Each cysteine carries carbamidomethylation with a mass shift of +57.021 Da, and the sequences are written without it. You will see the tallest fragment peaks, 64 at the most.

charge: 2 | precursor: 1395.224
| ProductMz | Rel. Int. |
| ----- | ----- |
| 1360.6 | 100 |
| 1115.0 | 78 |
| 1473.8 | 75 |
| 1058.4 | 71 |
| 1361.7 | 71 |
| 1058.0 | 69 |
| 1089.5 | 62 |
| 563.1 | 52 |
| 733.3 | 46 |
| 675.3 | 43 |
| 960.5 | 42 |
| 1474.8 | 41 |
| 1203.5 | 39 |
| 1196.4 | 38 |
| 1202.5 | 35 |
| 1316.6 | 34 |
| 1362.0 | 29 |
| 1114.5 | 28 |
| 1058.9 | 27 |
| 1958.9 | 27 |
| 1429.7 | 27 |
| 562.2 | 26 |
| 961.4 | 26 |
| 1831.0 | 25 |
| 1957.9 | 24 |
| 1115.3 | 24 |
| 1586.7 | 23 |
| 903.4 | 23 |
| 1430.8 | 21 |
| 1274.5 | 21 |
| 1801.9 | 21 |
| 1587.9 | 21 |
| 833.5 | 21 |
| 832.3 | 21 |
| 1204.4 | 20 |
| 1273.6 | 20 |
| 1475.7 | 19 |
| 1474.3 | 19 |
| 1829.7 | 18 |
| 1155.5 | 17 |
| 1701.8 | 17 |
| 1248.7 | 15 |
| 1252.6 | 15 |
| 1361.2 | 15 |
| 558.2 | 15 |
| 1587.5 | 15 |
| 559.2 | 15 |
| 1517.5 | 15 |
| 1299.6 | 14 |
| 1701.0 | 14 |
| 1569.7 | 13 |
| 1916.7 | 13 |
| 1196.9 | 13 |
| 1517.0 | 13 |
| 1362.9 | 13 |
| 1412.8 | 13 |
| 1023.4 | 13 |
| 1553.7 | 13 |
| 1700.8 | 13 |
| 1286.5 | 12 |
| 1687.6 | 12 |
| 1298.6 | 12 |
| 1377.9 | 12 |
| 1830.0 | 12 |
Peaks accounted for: 563.1 -> y5, 733.3 -> y7, 832.3 -> y8, 903.4 -> y9, 960.5 -> y10, 1089.5 -> y11, 1202.5 -> y12, 1273.6 -> y13, 1360.6 -> y14, 1473.8 -> y15, 1586.7 -> y16, 1801.9 -> y18, 1058.4 -> y21++, 1115.0 -> y22++, 1196.4 -> y23++, 1252.6 -> y24++, 562.2 -> b5, 675.3 -> b6, 1203.5 -> b11, 1316.6 -> b12, 1429.7 -> b13, 1700.8 -> b16, 1829.7 -> b17, 1957.9 -> b19, 1298.6 -> b12-H2O, 1299.6 -> b12-NH3, 1569.7 -> b15-H2O or y16-NH3, 961.4 -> y10 iso1, 1204.4 -> b11 iso1, 1430.8 -> b13 iso1, 1958.9 -> b19 iso1
Putative peptide: ADVIYIPTDNTIISALEGAVAVAEESK (99%)
Chemical formula: C123H201N29O44; Calculated mass: 2788.4382 Da; Order taken from the database: A1-V3, P7-D9, N10-T11, A21-V22, A23-K27

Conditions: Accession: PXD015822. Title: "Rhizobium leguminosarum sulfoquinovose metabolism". The biological source of the sample is Rhizobium cf. leguminosarum. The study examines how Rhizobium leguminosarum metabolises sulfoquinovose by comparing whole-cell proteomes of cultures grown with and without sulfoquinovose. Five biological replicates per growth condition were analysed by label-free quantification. Experimental condition: material: whole cell lysate; treatment: sulfoquinovose. Digestion of the proteins employed trypsin. The peptide ions were fragmented by CID; the mass spectrometer was LTQ Orbitrap Elite. Low-resolution MS/MS; allow 0.5 m/z on fragment masses.